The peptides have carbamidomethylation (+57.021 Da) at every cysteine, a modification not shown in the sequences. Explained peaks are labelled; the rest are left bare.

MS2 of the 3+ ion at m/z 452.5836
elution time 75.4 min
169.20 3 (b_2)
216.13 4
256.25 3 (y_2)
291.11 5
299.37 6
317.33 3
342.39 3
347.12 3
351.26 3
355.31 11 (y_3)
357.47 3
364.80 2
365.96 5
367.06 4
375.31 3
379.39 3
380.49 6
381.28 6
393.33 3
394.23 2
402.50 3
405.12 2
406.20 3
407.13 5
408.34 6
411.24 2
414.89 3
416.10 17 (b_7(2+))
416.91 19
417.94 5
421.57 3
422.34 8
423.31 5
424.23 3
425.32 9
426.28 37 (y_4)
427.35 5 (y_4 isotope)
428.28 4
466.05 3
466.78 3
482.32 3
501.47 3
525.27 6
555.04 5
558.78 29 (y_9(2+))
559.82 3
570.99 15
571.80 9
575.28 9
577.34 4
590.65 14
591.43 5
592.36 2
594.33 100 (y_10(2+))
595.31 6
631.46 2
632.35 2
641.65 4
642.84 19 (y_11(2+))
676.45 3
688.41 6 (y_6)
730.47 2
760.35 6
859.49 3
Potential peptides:
1. APAFR(+10.01)DYVAVAR(+10.01) 99%
Modifications: a heavy SILAC label on R5 and a heavy SILAC label on R12
Theoretical neutral mass: 1354.7261 Da
Mass error: +2.1 ppm
Explained intensity: 47%
Cleavages seen: 8 of 11
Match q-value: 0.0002
From protein: DNA-dependent protein kinase catalytic subunit (PRKDC, P78527)
Protein's organism: Homo sapiens
Observed mass: 1354.729 Da
Residues whose order the peaks leave open: F4-D6, A11-R12

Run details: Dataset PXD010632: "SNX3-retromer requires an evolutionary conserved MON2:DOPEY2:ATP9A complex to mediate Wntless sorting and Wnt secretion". This one is from Homo sapiens. For digestion, trypsin was used. The spectra come from LTQ Orbitrap Velos, and fragmentation was by CID. Fragment m/z values are accurate only to about 0.5.